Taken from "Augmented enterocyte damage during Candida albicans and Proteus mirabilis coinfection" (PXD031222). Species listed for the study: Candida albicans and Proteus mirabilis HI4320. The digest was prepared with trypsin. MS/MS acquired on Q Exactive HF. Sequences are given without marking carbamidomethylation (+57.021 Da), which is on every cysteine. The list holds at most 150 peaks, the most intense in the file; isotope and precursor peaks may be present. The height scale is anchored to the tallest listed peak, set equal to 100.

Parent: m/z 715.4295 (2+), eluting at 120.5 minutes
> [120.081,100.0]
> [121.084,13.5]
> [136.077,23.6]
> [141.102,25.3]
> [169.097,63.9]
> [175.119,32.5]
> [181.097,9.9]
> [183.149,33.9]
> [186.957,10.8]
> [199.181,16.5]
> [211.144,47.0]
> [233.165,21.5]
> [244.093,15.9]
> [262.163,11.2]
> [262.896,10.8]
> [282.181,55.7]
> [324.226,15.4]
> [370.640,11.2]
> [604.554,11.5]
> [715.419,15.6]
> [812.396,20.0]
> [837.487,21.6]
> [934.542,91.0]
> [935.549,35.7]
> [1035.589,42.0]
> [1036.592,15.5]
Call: APLITPPINPLQR
Confidence in the match: confident
Mods: none
Monoisotopic mass: 1428.8453 Da
Share of listed intensity explained: 62%
Bond coverage: 6 of 12
Source protein: Flagellum-specific ATP synthase (fliI, B4EYL8)
Position in protein: 139-151
Species: Proteus mirabilis
Observed mass: 1428.844 Da
Fragment annotation: 175.12 -> y1; 837.49 -> y7; 934.54 -> y8; 1035.59 -> y9; 169.10 -> b2; 282.18 -> b3; 141.10 -> a2; 183.15 -> PL-CO internal; 211.14 -> PL internal; 324.23 -> PLI internal; 935.55 -> y8 M+1; 1036.59 -> y9 M+1